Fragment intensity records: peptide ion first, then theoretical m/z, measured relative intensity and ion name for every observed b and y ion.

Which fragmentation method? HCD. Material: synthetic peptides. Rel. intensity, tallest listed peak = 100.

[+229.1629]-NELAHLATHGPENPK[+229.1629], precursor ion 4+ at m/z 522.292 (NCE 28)
237.168 31 y2++
294.189 3 y3++
376.276 19 y1
397.722 45 b5++
406.226 7 b9+++
407.237 16 y5++
425.233 15 b10+++
435.748 17 y6++
454.264 16 b6++
457.584 4 b11+++
473.256 15 b2
473.328 100 y2
477.263 24 y11+++
489.782 11 b7++
500.598 41 b12+++
500.942 39 y12+++
504.277 9 y7++
538.613 63 b13+++
540.306 9 b8++
554.801 5 y8++
586.340 15 b3
587.371 23 y3
590.320 27 y9++
608.835 11 b9++
637.346 25 b10++
646.862 35 y10++
657.377 44 b4
715.391 7 y11++
716.414 9 y4
750.394 5 b12++
750.910 8 y12++
794.436 4 b5
807.415 11 b13++
813.467 4 y5
870.488 5 y6
907.520 1 b6
978.557 1 b7
1079.605 1 b8

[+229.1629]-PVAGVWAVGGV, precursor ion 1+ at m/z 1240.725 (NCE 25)
426.291 16 b2
497.328 19 b3
554.350 11 b4
588.314 3 y6
653.418 60 b5
815.441 1 y9
839.498 39 b6
910.535 65 b7
1009.603 100 b8
1066.625 23 b9
1123.646 13 b10

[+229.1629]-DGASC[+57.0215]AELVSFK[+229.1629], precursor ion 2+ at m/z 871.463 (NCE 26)
345.197 49 b1
376.276 50 y1
402.219 9 b2
473.256 32 b3
523.344 34 y2
560.288 18 b4
610.376 100 y3
709.445 40 y4
720.318 18 b5
791.356 22 b6
822.529 38 y5
920.398 48 b7
951.571 19 y6
1022.608 18 y7
1033.482 47 b8
1132.551 68 b9
1182.639 17 y8
1219.583 23 b10
1269.671 23 y9
1340.708 5 y10
1366.651 11 b11
1397.730 32 y11

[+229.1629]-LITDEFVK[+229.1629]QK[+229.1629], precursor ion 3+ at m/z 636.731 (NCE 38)
343.254 100 b1
376.276 100 y1
431.300 29 y3++
456.338 53 b2
480.834 12 y4++
504.334 47 y2
554.368 47 y5++
557.386 12 b3
618.889 100 y6++
672.413 71 b4
676.403 18 y7++
702.929 29 b8++
726.927 71 y8++
766.958 18 b9++
783.469 71 y9++
801.456 35 b5
861.592 24 y3
948.524 29 b6
960.661 12 y4
1047.592 18 b7

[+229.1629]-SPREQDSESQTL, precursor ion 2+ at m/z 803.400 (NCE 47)
132.102 31 y1
233.150 25 y2
317.202 83 b1
471.746 100 b6++
515.262 15 b7++
570.356 8 b3
579.783 25 b8++
623.299 16 b9++
664.315 4 y6
687.328 7 b10++
699.399 12 b4
779.342 1 y7
827.457 4 b5
942.484 30 b6
1029.516 6 b7
1158.559 8 b8
1245.591 4 b9
1289.597 4 y11

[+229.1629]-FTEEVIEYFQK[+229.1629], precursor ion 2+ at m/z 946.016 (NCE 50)
376.276 18 y1
377.239 51 b1
478.286 32 b2
504.334 6 y2
607.329 61 b3
651.403 5 y3
707.377 1 y9++
736.371 100 b4
814.466 2 y4
835.440 24 b5
948.524 6 b6
1077.567 4 b7

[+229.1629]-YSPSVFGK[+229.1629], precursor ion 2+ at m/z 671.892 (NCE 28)
376.276 20 y1
393.234 96 b1
432.263 4 y6++
433.297 40 y2
475.779 4 y7++
480.266 100 b2
577.318 2 b3
580.366 46 y3
664.350 13 b4
679.434 11 y4
763.419 19 b5
766.466 9 y5
863.519 64 y6
910.487 9 b6
950.551 36 y7
967.509 4 b7

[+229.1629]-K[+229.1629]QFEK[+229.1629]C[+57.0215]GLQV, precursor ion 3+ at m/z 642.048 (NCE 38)
118.086 18 y1
246.145 36 y2
294.218 68 b1++
358.247 77 b2++
431.781 45 b3++
496.302 82 b4++
587.428 32 b1
674.931 41 b5++
754.947 23 b6++
783.457 95 b7++
840.000 100 b8++
904.029 18 b9++
933.539 41 y6
991.598 27 b4
1062.582 18 y7
1209.650 27 y8
1337.708 23 y9

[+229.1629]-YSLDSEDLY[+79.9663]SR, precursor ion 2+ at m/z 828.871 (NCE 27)
175.119 17 y1
262.151 8 y2
393.234 32 b1
480.266 15 b2
505.181 9 y3
593.350 16 b3
618.265 93 y4
708.377 100 b4
733.292 21 y5
795.409 7 b5
862.334 3 y6
924.451 20 b6
949.366 78 y7
1039.478 62 b7
1064.393 11 y8
1152.562 12 b8
1177.477 7 y9
1264.509 17 y10
1395.592 6 b9
1482.624 7 b10

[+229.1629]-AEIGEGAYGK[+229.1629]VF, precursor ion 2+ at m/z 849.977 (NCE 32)
301.207 26 b1
430.250 74 b2
543.334 39 b3
600.355 17 b4
622.413 8 y3
679.434 32 y4
717.903 100 b10++
729.398 36 b5
767.438 79 b11++
786.419 19 b6
842.497 30 y5
857.457 32 b7
913.534 11 y6
970.556 39 y7
1020.520 23 b8
1077.541 9 b9
1099.599 10 y8
1156.620 58 y9
1269.704 28 y10
1398.747 18 y11

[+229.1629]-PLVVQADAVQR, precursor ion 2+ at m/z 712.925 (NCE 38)
175.119 39 y1
303.178 6 y2
327.223 2 b1
402.246 3 y3
440.307 45 b2
473.283 100 y4
539.375 54 b3
588.310 6 y5
638.444 33 b4
659.347 5 y6
766.502 15 b5
787.406 12 y7
837.540 6 b6
886.474 22 y8
952.567 28 b7
985.543 10 y9
1023.604 13 b8
1098.627 7 y10
1122.672 3 b9